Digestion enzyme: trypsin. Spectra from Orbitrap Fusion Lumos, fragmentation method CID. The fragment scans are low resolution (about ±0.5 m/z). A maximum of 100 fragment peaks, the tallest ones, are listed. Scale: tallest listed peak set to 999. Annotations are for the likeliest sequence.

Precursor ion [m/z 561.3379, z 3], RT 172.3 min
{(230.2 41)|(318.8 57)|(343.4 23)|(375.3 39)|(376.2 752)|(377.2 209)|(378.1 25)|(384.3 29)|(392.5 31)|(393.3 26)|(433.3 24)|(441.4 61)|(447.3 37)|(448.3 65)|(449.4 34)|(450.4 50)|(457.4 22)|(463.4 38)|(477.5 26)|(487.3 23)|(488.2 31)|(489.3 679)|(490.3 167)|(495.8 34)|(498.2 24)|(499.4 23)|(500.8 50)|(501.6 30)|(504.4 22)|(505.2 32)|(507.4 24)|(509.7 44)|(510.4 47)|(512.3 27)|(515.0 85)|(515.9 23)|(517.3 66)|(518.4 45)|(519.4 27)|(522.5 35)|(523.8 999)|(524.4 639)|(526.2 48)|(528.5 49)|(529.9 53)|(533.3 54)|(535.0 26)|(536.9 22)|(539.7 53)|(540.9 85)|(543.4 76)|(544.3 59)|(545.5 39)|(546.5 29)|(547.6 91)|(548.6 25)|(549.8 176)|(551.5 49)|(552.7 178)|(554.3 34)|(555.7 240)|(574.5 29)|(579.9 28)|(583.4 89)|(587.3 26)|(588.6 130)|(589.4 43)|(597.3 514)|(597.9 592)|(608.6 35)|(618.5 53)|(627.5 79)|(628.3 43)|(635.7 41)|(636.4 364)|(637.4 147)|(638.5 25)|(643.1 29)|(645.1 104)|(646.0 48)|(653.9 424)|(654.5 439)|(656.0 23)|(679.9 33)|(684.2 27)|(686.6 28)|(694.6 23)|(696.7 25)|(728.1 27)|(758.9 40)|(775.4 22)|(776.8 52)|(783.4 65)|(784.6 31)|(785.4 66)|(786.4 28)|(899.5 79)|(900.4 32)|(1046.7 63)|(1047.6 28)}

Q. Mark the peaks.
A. 523.8 b8(2+) | 376.2 y1 | 489.3 y2 | 597.3 b9(2+) | 653.9 b10(2+) | 636.4 y3 | 555.7 precursor-H2O(3+) | 377.2 y1 M+1 | 490.3 y2 M+1 | 637.4 y3 M+1 | 588.6 b9-H2O(2+) | 645.1 b10-H2O(2+) | 515.0 b8-H2O(2+) | 627.5 b4 | 899.5 b7 | 785.4 b6 | 783.4 y4 | 1046.7 b8 | 628.3 b4 M+1 | 900.4 b7 M+1 | 784.6 y4 M+1 | 1047.6 b8 M+1 | 786.4 b6 M+1 | 457.4 b2

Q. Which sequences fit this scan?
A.
1. (tmt)-QVVAGTNFFIK(tmt) (secure)

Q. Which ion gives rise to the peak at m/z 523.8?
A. The annotation at m/z 523.8 is b8(2+), which stands for the first 8 residues (QVVAGTNF), charge 2+.

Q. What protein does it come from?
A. Cystatin-B (Cstb, P01041), residues 46 to 56.

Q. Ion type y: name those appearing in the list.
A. y1, y2, y3 and y4.

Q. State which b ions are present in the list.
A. b2, b4, b6, b7, b8, b9 and b10.